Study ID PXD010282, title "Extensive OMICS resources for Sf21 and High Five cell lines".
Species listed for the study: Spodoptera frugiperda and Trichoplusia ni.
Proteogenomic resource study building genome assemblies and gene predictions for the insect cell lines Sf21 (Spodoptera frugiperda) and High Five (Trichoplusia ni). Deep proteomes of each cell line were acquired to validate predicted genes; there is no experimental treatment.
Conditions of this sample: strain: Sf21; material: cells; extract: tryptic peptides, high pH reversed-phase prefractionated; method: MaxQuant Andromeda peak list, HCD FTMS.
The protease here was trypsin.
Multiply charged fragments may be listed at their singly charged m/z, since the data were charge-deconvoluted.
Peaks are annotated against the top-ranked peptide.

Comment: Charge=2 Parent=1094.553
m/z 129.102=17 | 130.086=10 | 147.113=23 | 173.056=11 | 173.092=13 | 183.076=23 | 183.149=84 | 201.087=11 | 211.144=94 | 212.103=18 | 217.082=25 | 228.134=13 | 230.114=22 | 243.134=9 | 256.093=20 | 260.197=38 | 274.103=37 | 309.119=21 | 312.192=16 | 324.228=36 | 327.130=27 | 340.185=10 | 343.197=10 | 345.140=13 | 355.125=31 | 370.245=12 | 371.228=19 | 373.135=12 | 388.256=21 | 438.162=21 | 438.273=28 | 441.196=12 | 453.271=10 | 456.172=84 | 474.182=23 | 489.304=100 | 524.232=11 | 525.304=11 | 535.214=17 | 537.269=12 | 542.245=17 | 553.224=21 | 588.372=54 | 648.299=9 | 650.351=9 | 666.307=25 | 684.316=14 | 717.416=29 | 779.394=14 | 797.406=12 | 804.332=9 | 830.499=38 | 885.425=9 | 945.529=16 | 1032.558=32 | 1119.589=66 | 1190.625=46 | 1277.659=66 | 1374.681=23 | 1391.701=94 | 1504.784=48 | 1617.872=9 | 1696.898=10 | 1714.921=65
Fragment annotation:
147.113 → y1 +K
260.197 → y2 +L
388.256 → y3 +Q
489.304 → y4 +T
588.372 → y5 +V
717.416 → y6 +E
830.499 → y7 +L
945.529 → y8 +D
1032.558 → y9 +S
1119.589 → y10 +S
1190.625 → y11 +A
1277.659 → y12 +S
1391.701 → y13 +N
1504.784 → y14 +L
1617.872 → y15 +L
1714.921 → y16 +P
201.087 → b2 +EA
373.135 → b4 +GD
474.182 → b5 +T
684.316 → b7 +PL
797.406 → b8 +L
129.102 → y1-18
130.086 → y1-17
370.245 → y3-18
371.228 → y3-17
1374.681 → y13-17
1696.898 → y16-18
183.076 → b2-18
355.125 → b4-18
456.172 → b5-18
553.224 → b6-18
666.307 → b7-18
779.394 → b8-18
173.092 → a2
230.114 → a3
345.140 → a4
173.056 → internal GD
183.149 → internal PL-28
211.144 → internal PL
217.082 → internal DT
228.134 → internal LN
243.134 → internal LE
256.093 → internal GDT-18
274.103 → internal GDT
312.192 → internal TPL
324.228 → internal PLL
343.197 → internal TQL
438.273 → internal PLLN
525.304 → internal PLLNS
Rank 1: EAGDTPLLNSASSDLEVTQLK
Confidence: high
Modifications: none; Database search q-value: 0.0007; Order taken from the database: E1-A2, G3-D4